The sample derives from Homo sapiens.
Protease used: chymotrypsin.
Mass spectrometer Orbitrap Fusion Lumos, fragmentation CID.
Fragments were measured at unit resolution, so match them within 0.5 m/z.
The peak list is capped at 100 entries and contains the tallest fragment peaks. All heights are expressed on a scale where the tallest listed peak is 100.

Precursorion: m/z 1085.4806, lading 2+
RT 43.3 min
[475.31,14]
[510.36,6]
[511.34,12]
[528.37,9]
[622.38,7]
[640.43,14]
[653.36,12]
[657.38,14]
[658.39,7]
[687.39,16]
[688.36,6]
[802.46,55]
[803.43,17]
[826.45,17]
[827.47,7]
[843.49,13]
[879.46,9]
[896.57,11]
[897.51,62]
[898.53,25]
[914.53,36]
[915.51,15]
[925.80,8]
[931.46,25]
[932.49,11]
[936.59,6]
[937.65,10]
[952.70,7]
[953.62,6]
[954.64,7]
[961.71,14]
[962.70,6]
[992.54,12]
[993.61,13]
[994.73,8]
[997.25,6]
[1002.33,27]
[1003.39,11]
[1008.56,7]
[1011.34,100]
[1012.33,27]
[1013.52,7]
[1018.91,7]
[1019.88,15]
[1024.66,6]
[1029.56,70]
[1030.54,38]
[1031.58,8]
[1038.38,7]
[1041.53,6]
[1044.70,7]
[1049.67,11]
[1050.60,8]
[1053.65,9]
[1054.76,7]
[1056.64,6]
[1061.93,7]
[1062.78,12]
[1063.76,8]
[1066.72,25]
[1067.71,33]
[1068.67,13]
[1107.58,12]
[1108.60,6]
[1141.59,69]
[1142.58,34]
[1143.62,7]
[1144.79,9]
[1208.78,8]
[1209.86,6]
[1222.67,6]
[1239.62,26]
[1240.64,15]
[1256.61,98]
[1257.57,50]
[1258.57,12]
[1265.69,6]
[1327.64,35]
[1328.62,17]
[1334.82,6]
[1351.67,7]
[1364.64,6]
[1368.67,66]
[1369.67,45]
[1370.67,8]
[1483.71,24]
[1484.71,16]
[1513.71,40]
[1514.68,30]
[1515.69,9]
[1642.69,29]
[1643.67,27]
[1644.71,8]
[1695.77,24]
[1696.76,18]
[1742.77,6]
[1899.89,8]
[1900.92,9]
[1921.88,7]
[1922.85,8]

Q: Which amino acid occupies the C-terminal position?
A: Methionine, symbol M.

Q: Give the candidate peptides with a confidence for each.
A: GNVGTVEWADPIEDPDPEVM (firm)

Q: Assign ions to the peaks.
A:
475.31 → y4
510.36 → b6-H2O
511.34 → b6-NH3
528.37 → b6
640.43 → b7-NH3
657.38 → b7
658.39 → b7 isotope
687.39 → y6
688.36 → y6 isotope
802.46 → y7
803.43 → y7 isotope
826.45 → b8-NH3
827.47 → b8-NH3 isotope
843.49 → b8
896.57 → b9-H2O
897.51 → b9-NH3
898.53 → b9-NH3 isotope
914.53 → b9
915.51 → b9 isotope
931.46 → y8
932.49 → y8 isotope
1029.56 → b10
1030.54 → b10 isotope
1044.70 → y9
1141.59 → y10
1142.58 → y10 isotope
1222.67 → b12-NH3
1239.62 → b12
1240.64 → b12 isotope
1256.61 → y11
1257.57 → y11 isotope
1327.64 → y12
1328.62 → y12 isotope
1351.67 → b13-NH3
1368.67 → b13
1369.67 → b13 isotope
1483.71 → b14
1484.71 → b14 isotope
1513.71 → y13
1514.68 → y13 isotope
1642.69 → y14
1643.67 → y14 isotope
1695.77 → b16
1696.76 → b16 isotope
1899.89 → y17
1900.92 → y17 isotope
1921.88 → b18
1922.85 → b18 isotope

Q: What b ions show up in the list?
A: b6, b7, b8, b9, b10, b12, b13, b14, b16 and b18.